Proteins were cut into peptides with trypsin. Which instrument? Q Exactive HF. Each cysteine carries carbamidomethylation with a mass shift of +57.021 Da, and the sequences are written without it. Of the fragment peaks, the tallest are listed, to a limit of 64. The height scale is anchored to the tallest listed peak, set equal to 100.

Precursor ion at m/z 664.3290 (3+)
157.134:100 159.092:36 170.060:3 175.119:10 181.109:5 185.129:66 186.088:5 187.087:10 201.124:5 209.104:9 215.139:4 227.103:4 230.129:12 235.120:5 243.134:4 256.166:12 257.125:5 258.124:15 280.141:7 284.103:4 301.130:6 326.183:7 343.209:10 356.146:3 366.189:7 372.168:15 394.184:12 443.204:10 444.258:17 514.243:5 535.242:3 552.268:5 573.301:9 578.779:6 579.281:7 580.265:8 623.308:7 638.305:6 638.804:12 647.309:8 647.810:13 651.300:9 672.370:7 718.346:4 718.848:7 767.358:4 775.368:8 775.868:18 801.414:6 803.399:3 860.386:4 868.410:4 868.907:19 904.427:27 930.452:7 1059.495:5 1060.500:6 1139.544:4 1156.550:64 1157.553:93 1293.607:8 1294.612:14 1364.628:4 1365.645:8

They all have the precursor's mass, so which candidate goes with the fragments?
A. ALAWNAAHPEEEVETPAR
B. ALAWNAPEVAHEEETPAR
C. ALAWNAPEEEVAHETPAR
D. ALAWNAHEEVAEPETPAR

Candidate A: ALAWNAAHPEEEVETPAR. Matched b and y ion counts: 17 for A, 10 for B, 10 for C and 10 for D.

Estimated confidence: 0.99
Labelled peaks:
ion	m/z
a2	157.134
imm. W	159.092
y1	175.119
int AH-CO	181.109
b2	185.129
int NA	186.088
int AH	209.104
int PE	227.103
int AW-CO	230.129
int HP	235.120
b3	256.166
int NAA	257.125
int AW	258.124
int AAH	280.141
int WN	301.130
y3-NH3	326.183
y3	343.209
int PEE	356.146
int AWN	372.168
int NAAH	394.184
int AWNA	443.204
y4	444.258
y5	573.301
y10²⁺	578.779
y10²⁺ M+1	579.281
y11-H2O²⁺	638.305
y11²⁺	647.309
y11²⁺ M+1	647.810
b12-H2O²⁺	651.300
y6	672.370
y13²⁺	718.346
y13²⁺ M+1	718.848
y14²⁺	775.368
y7	801.414
y15²⁺	868.410
y8	930.452
y9	1059.495
y9 M+1	1060.500
y10	1156.550
y11	1293.607